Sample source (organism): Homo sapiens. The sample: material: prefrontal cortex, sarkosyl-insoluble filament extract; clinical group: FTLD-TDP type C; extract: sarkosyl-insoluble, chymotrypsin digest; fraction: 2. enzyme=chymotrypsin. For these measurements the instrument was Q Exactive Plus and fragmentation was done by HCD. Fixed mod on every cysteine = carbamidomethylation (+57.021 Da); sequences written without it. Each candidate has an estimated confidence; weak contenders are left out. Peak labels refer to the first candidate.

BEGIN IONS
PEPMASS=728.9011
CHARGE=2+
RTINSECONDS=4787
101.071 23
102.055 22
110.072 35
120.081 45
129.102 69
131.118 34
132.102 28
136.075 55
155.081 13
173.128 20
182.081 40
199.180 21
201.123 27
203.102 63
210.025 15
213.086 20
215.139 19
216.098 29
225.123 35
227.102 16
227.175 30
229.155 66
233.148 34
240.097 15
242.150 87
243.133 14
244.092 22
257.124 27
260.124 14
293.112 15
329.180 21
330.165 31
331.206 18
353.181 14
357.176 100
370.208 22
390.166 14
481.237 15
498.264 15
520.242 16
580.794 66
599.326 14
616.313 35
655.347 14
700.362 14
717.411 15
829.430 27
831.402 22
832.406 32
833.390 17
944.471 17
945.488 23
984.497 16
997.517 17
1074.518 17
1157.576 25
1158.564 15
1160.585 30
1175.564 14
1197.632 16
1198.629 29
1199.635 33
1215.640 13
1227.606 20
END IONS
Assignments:
- 132.102: y1
- 233.148: y2
- 717.411: y6
- 1215.640: y10
- 242.150: b2
- 370.208: b3
- 498.264: b4
- 997.517: b8
- 215.139: y2-H2O
- 329.180: y3-H2O
- 330.165: y3-NH3
- 829.430: y7-NH3
- 1197.632: y10-H2O
- 1198.629: y10-NH3
- 599.326: y10-H2O++
- 225.123: b2-NH3
- 353.181: b3-NH3
- 481.237: b4-NH3
- 357.176: internal ELN
- 101.071: Imm-Q
- 102.055: Imm-E
- 1199.635: y10-NH3 iso1
Leading candidate: IQQQLEKELNTL
Assignment confidence: secure, 99%
PTMs: none | Molecular formula: C63H109N17O22 | Monoisotopic mass: 1455.7933 Da | Precursor mass error: -3.9 ppm | Cleavages seen: 7 of 11 | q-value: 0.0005 | Source protein: Signal recognition particle receptor subunit beta (SRPRB, Q9Y5M8) | Order not fixed by the main ion series: I1-Q2, L5-E6, K7-E8, L9-N10